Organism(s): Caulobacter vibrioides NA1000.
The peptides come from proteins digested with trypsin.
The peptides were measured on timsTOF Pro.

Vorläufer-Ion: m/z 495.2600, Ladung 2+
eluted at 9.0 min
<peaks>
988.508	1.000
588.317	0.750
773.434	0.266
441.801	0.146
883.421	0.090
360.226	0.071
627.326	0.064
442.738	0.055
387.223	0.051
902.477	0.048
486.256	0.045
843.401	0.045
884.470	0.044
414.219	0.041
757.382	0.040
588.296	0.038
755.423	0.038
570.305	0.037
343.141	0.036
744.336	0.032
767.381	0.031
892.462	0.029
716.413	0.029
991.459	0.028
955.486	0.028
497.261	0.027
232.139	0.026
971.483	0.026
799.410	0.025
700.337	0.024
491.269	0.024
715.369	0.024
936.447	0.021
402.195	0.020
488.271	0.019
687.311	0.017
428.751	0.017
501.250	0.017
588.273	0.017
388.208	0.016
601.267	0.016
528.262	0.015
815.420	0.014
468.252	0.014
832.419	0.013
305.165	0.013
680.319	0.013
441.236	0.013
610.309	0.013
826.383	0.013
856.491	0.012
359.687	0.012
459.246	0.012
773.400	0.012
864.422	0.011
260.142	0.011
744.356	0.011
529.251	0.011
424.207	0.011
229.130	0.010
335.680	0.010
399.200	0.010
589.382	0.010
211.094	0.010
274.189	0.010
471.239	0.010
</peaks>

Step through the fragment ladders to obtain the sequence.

Neutral precursor mass: 988.505 Da, from m/z 495.2600 at charge 2+.

y series, C-terminal residue first, counted from water plus a proton (19.018):
y ion 360.226: +341.208 = a stretch of undetermined residues
y ion 491.269: +131.043 = M
y ion 588.317: +97.048 = P
y ion 716.413: +128.096 = K
y ion 773.434: +57.021 = G
y ion 902.477: +129.043 = E
Remaining mass between the last y ion and MH+: 87.04 = S

Reading from the N-terminal end, the b series starts at a proton (1.007):
b ion 402.195: +401.188 = a stretch of undetermined residues
b ion 687.311: +285.116 = a stretch of undetermined residues
b ion 744.336: +57.025 = G
b ion 843.401: +99.065 = V
What remains between the final b ion and the whole peptide (MH+, less water)? 128.10 = K

b 687.311 plus y 360.226 differs from the neutral mass plus two protons by 57.02 = G

For the matched peptide, SEGKPMGGVK, the calculated mass is 988.501 Da.

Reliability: very high, 99%
Matched peaks: 343.141 [int. PMGG] | 360.226 [y_4] | 387.223 [y_8++] | 402.195 [b_4] | 414.219 [int. GKPM] | 442.738 [y_9-H2O++] | 486.256 [prec-H2O++] | 491.269 [y_5] | 588.317 [y_6] | 687.311 [b_7] | 716.413 [y_7] | 744.336 [b_8] | 773.434 [y_8] | 826.383 [b_9-NH3] | 843.401 [b_9] | 884.470 [y_9-H2O] | 902.477 [y_9]